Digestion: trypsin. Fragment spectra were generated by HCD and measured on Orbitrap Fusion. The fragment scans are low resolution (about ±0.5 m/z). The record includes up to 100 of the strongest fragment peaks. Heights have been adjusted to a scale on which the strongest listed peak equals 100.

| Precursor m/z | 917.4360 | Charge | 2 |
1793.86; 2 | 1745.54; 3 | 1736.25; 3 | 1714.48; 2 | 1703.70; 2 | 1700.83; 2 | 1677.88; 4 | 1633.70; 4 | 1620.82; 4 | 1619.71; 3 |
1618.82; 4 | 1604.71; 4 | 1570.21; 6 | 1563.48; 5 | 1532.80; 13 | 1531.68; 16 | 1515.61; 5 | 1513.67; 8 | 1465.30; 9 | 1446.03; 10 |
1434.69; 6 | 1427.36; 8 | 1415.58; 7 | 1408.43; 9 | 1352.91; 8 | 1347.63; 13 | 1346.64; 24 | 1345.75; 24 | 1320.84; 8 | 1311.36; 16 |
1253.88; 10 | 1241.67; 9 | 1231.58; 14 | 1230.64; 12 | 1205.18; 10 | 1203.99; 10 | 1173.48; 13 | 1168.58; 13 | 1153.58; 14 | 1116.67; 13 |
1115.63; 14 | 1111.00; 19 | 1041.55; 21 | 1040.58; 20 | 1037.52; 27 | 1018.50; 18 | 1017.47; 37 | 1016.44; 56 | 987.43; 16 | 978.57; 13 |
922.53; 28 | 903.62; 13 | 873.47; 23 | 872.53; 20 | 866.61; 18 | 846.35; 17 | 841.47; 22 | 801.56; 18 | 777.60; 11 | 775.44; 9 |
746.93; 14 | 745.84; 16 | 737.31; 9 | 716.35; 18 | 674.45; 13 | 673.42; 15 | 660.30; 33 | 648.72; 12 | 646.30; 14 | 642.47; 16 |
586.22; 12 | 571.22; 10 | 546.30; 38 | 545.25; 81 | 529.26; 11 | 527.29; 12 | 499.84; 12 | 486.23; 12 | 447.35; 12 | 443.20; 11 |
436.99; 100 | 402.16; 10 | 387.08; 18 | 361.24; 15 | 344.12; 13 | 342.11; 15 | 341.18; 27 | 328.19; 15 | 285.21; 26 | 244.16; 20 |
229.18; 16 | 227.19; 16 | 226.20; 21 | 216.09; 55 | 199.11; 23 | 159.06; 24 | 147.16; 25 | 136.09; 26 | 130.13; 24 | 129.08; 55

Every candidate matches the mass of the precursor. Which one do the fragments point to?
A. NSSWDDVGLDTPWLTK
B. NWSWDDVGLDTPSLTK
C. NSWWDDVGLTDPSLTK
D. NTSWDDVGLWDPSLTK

Candidate D.

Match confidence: 99%
Assignments: y5+ = 545.25 | y9+ = 1016.44 | y1-H2O+ = 129.08 | b2+ = 216.09 | y5+ isotope = 546.30 | y9+ isotope = 1017.47 | y6+ = 660.30 | b3-H2O+ = 285.21 | y1+ = 147.16 | y12+ isotope = 1346.64 | Imm-W = 159.06 | y12+ = 1345.75 | b2-NH3+ = 199.11 | y7+ = 846.35 | y13+ = 1531.68 | y12++ = 673.42 | y3+ = 361.24 | y10+ = 1115.63 | y3-NH3+ = 344.12 | y13+ isotope = 1532.80 | y5-H2O+ = 527.29 | b5-H2O+ = 586.22 | y11+ = 1230.64 | y13-H2O+ = 1513.67 | y14+ = 1618.82 | y14+ isotope = 1619.71